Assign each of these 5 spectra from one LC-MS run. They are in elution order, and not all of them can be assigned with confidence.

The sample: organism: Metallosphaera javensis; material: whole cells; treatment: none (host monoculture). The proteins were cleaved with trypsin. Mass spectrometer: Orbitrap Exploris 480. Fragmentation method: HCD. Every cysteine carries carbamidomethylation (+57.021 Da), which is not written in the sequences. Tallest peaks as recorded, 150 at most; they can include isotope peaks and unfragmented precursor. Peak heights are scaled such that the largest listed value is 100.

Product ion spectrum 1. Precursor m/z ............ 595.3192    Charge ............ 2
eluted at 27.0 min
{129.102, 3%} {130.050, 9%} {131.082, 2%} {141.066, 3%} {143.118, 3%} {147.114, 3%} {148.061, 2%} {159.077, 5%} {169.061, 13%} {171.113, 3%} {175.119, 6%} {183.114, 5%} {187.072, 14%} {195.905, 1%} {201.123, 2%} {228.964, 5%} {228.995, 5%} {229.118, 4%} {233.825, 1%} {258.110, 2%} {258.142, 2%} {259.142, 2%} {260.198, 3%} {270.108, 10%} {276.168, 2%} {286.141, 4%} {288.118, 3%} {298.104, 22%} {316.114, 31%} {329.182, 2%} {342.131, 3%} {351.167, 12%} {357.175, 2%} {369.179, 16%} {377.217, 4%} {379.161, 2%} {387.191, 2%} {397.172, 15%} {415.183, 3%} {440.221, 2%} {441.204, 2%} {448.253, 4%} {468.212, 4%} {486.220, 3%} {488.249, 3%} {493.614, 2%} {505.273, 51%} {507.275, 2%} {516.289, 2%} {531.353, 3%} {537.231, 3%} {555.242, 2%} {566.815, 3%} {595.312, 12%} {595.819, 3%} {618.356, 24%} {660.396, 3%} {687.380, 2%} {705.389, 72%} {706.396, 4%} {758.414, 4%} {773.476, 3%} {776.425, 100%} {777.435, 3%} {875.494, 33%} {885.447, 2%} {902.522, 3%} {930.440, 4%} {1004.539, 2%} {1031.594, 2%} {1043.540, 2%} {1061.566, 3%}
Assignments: 147.114 y_1 +K; 260.198 y_2 +L; 531.353 y_4 +K[+14.0157]E; 660.396 y_5 +E; 773.476 y_6 +L; 902.522 y_7 +E; 516.289 y_8²⁺ +E; 566.815 y_9²⁺ +T; 159.077 b_2 +GT; 288.118 b_3 +E; 930.440 b_8; 1043.540 b_9 +L; 129.102 y_1-H2O; 507.275 y_8-H2O²⁺; 141.066 b_2-H2O; 270.108 b_3-H2O; 131.082 a_2
Best match: GTEELEK[+14.0157]ELK [30%]; or GTEELEKE[+14.0157]LK [10%]
Too few site-determining ions to place the modification firmly.

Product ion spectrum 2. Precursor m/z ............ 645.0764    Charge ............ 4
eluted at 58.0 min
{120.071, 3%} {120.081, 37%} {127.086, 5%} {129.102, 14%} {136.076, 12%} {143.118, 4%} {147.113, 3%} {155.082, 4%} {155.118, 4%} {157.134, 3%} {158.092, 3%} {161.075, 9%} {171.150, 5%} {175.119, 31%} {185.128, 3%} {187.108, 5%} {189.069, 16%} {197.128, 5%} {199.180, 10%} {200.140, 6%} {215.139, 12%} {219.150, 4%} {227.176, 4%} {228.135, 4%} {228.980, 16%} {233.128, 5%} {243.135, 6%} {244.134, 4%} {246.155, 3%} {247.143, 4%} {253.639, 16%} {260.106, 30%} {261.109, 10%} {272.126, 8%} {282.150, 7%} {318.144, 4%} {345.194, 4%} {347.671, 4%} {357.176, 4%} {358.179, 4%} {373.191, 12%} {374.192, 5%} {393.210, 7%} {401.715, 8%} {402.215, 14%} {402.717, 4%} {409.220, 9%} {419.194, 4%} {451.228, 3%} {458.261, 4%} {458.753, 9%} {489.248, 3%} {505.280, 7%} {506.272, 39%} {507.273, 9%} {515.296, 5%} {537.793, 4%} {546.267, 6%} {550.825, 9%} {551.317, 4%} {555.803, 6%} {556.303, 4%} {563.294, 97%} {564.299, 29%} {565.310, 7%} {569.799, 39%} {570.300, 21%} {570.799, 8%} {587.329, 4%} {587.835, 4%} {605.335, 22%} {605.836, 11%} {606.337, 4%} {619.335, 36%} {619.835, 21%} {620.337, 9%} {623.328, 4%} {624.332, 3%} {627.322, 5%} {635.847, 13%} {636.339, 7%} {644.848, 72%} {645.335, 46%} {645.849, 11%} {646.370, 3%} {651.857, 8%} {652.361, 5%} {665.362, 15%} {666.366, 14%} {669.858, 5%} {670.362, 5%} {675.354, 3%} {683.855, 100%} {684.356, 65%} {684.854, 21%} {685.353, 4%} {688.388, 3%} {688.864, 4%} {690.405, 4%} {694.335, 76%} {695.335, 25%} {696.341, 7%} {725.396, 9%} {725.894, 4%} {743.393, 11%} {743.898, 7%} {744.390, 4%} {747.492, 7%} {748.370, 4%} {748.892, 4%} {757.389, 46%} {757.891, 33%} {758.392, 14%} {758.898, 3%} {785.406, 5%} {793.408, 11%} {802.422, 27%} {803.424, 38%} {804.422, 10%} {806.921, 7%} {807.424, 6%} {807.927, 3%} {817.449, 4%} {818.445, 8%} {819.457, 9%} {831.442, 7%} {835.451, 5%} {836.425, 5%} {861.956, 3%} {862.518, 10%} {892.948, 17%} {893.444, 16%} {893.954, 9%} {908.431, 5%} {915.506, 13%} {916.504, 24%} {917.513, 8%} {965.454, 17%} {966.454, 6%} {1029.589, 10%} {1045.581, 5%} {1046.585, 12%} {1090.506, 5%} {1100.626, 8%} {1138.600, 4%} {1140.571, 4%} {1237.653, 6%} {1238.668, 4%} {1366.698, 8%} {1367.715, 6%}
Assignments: 175.119 y_1 +R; 246.155 y_2 +A; 409.220 y_3 +Y; 506.272 y_4 +P; 253.639 y_4²⁺; 563.294 y_5 +G; 282.150 y_5²⁺; 694.335 y_6 +M; 347.671 y_6²⁺; 793.408 y_7 +V; 908.431 y_8 +D; 965.454 y_9 +G; 227.176 b_2 +LL; 747.492 b_6; 862.518 b_7 +D; 505.280 b_8²⁺ +M[+15.9949]; 1138.600 b_9 +E; 569.799 b_9²⁺; 1237.653 b_10 +V; 619.335 b_10²⁺; 1366.698 b_11 +E; 683.855 b_11²⁺; 757.389 b_12²⁺ +F; 806.921 b_13²⁺ +V; 892.948 b_15²⁺ +GD; 158.092 y_1-NH3; 489.248 y_4-NH3; 546.267 y_5-NH3; 199.180 a_2; 127.086 internal GP-CO; 155.082 internal GP; 161.075 internal MG-CO; 189.069 internal MG; 219.150 internal FV-CO; 247.143 internal FV; 272.126 internal VGD; 318.144 internal GPY; 419.194 internal FVGD; 120.081 immonium F; 136.076 immonium Y; 507.273 y_4 13C; 564.299 y_5 13C; 570.300 b_9²⁺ 13C; 570.799 b_9²⁺ 13C2; 619.835 b_10²⁺ 13C; 620.337 b_10²⁺ 13C2; 684.356 b_11²⁺ 13C; 684.854 b_11²⁺ 13C2; 685.353 b_11²⁺ 13C3; 695.335 y_6 13C; 696.341 y_6 13C2; 757.891 b_12²⁺ 13C; 758.392 b_12²⁺ 13C2; 758.898 b_12²⁺ 13C3; 807.424 b_13²⁺ 13C; 807.927 b_13²⁺ 13C2; 893.444 b_15²⁺ 13C; 966.454 y_9 13C
Best match: LLQK[+14.0157]HLDM[+15.9949]EVEFVGDVMGPYAR [75%]; or LLQKHLD[+14.0157]M[+15.9949]EVEFVGDVMGPYAR [5%]
Too few site-determining ions to place the modification firmly.

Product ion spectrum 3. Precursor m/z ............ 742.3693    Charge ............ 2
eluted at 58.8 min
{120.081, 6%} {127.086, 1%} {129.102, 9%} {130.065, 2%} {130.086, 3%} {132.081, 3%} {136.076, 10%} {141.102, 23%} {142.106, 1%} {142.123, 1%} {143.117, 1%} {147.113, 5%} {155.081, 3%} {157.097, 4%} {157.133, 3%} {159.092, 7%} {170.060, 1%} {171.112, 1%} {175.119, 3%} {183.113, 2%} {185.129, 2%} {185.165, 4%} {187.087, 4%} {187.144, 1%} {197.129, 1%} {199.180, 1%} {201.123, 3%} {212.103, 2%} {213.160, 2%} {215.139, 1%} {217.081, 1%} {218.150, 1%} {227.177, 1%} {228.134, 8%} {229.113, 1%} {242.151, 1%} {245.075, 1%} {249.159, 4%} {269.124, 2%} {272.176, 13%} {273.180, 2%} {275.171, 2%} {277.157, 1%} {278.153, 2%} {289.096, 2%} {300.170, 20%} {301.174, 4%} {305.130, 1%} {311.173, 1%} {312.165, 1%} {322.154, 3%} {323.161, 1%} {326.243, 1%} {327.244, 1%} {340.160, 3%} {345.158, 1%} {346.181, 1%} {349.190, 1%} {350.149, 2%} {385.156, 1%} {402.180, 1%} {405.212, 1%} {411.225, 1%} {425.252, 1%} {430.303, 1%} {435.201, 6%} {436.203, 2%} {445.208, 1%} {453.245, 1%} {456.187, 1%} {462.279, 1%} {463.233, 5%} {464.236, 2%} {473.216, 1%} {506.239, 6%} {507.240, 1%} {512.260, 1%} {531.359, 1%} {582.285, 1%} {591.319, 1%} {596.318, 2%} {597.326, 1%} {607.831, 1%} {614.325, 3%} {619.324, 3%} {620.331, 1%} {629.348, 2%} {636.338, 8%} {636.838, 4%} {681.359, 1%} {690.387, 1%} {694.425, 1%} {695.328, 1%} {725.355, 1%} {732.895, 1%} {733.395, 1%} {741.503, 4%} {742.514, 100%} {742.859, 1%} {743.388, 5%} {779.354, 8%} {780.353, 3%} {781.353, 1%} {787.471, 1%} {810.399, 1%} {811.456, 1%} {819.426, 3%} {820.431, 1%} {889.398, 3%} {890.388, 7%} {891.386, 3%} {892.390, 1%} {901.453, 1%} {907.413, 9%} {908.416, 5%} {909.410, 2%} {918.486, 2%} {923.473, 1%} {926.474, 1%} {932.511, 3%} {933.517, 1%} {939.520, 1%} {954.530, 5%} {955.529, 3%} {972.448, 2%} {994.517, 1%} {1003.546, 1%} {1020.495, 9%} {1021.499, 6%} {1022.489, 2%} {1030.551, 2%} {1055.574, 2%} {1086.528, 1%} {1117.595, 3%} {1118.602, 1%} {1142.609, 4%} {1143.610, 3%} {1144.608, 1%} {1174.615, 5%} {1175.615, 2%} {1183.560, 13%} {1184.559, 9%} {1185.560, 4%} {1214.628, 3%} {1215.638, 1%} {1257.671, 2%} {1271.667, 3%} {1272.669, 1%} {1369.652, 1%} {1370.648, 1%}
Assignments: 147.113 y_1 +K; 218.150 y_2 +A; 275.171 y_3 +G; 435.201 y_4 +C; 506.239 y_5 +A; 619.324 y_6 +L; 779.354 y_7 +C; 907.413 y_8 +Q; 1020.495 y_9 +I; 1183.560 y_10 +Y; 300.170 b_2 +IW; 463.233 b_3 +Y; 129.102 y_1-H2O; 130.086 y_1-NH3; 201.123 y_2-NH3; 890.388 y_8-NH3; 272.176 a_2; 289.096 internal ACG; 345.158 internal CLA; 402.180 internal IQC; 405.212 internal YIQ; 473.216 internal QCLA; 136.076 immonium Y; 159.092 immonium W; 273.180 a_2 13C; 301.174 b_2 13C; 436.203 y_4 13C; 464.236 b_3 13C; 507.240 y_5 13C; 620.331 y_6 13C; 780.353 y_7 13C; 781.353 y_7 13C2; 891.386 y_8-NH3 13C; 892.390 y_8-NH3 13C2; 908.416 y_8 13C; 1021.499 y_9 13C; 1184.559 y_10 13C; 1185.560 y_10 13C2
Best match: IWYIQCLACGAK at M+1 [99%]
PTMs: only the fixed ones | Elemental formula: C67H103N17O17S2 | Calculated monoisotopic mass: 1481.7159 Da | Intensity explained: 37% | Backbone bonds with an ion: 10 of 11 | Residues the ladder does not order: I1-W2

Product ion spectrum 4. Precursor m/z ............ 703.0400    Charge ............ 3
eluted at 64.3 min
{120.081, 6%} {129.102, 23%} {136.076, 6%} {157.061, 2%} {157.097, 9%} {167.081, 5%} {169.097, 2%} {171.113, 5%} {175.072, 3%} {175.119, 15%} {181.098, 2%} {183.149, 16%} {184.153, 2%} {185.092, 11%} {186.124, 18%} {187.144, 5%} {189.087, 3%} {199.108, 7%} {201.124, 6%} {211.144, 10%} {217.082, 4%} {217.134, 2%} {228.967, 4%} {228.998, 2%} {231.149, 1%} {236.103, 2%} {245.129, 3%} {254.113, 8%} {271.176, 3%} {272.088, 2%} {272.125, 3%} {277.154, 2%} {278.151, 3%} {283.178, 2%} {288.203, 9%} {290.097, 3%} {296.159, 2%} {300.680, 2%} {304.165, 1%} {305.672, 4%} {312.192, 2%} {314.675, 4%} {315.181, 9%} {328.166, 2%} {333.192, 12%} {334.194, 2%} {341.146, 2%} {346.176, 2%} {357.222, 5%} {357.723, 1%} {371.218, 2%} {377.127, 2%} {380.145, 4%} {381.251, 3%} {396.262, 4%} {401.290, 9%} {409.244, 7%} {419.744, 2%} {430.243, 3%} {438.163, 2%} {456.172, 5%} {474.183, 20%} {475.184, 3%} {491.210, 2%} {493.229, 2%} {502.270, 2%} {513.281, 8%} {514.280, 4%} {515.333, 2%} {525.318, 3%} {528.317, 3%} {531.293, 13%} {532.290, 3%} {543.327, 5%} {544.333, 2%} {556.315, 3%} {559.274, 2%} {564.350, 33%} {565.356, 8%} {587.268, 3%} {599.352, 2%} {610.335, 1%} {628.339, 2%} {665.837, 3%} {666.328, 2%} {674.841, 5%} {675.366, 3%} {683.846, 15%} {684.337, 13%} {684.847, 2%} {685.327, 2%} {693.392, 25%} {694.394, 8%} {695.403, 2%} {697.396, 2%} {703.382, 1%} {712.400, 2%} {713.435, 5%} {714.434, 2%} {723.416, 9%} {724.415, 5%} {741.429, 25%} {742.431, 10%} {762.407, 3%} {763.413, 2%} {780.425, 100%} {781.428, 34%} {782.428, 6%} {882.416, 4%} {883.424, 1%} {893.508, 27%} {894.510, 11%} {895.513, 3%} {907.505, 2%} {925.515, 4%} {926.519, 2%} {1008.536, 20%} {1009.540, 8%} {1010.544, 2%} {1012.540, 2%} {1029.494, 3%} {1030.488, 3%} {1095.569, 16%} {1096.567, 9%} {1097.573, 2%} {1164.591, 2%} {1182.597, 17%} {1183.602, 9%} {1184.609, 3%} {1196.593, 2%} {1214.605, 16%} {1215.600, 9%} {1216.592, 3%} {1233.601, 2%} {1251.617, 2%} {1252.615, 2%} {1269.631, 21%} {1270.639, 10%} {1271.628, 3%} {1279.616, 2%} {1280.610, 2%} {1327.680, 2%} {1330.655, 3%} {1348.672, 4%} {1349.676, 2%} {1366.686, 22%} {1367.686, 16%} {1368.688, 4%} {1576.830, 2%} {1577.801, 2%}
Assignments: none made
Best match: none found

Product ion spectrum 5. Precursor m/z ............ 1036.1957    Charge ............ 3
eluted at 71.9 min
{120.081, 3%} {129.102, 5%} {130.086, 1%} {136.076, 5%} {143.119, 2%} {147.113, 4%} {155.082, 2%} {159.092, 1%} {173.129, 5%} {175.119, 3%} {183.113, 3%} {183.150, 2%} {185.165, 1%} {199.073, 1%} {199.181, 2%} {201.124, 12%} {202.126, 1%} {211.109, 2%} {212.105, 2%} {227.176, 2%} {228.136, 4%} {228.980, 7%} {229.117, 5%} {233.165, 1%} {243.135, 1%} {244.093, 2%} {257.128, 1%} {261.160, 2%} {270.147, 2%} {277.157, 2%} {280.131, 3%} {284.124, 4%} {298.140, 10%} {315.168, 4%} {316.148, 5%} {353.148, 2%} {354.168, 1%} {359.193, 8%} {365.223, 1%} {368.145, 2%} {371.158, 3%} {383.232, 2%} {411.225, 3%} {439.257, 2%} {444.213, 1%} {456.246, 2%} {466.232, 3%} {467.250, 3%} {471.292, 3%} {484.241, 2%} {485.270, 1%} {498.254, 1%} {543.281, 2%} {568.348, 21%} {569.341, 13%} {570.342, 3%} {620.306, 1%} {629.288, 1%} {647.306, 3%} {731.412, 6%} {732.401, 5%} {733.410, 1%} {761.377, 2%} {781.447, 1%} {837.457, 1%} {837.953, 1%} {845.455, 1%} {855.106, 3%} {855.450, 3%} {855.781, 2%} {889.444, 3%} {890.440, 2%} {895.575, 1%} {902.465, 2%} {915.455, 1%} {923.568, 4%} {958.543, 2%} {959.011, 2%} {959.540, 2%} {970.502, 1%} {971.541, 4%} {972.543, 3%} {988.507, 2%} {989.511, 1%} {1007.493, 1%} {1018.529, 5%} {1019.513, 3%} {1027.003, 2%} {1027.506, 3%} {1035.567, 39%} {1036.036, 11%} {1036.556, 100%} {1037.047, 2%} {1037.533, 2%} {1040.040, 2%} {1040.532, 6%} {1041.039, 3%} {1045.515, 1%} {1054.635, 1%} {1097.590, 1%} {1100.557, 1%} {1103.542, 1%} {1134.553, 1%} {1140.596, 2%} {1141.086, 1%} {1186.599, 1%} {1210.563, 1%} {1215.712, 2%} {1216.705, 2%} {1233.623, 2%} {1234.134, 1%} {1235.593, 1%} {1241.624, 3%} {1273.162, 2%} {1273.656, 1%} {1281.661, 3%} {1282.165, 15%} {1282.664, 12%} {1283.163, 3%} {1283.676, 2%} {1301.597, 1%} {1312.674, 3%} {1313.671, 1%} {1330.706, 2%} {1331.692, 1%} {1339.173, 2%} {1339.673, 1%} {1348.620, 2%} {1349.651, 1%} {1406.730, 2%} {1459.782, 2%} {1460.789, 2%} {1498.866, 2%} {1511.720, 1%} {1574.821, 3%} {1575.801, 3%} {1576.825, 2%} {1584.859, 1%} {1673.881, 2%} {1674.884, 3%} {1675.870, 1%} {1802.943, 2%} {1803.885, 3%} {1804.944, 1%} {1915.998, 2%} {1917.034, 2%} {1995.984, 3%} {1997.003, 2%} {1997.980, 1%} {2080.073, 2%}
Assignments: 147.113 y_1 +K; 471.292 y_4 +PNL; 568.348 y_5 +P; 731.412 y_6 +Y; 1215.712 y_11; 1459.782 y_13 +ED; 1574.821 y_14 +D; 1673.881 y_15 +V; 837.457 y_15²⁺; 1802.943 y_16 +E; 1915.998 y_17 +L; 1040.040 y_18²⁺ +Y; 1281.661 y_23²⁺; 229.117 b_2 +EV; 316.148 b_3 +S; 543.281 b_5 +LN; 129.102 y_1-H2O; 130.086 y_1-NH3; 1054.635 y_9-NH3; 1273.162 y_23-NH3²⁺; 211.109 b_2-H2O; 298.140 b_3-H2O; 411.225 b_4-H2O; 201.124 a_2; 284.124 internal PGE; 315.168 internal SLN; 371.158 internal PGES; 484.241 internal PGESI; 647.306 internal PGESIY; 136.076 immonium Y; 202.126 a_2 13C; 837.953 y_15²⁺ 13C; 1040.532 y_18²⁺ 13C; 1041.039 y_18²⁺ 13C2; 1216.705 y_11 13C; 1273.656 y_23-NH3²⁺ 13C; 1282.165 y_23²⁺ 13C; 1282.664 y_23²⁺ 13C2; 1283.163 y_23²⁺ 13C3; 1460.789 y_13 13C; 1674.884 y_15 13C
Best match: EVSLNPGESIYLEVDEDGSLKVYPPNLK at M+2 [98%]
PTMs: none | Elemental formula: C139H218N32O48 | Calculated monoisotopic mass: 3103.5601 Da | Intensity explained: 31% | Backbone bonds with an ion: 14 of 27 | Residues the ladder does not order: E1-V2, L4-N5, P6-I10, E16-D17, G18-V22, P25-L27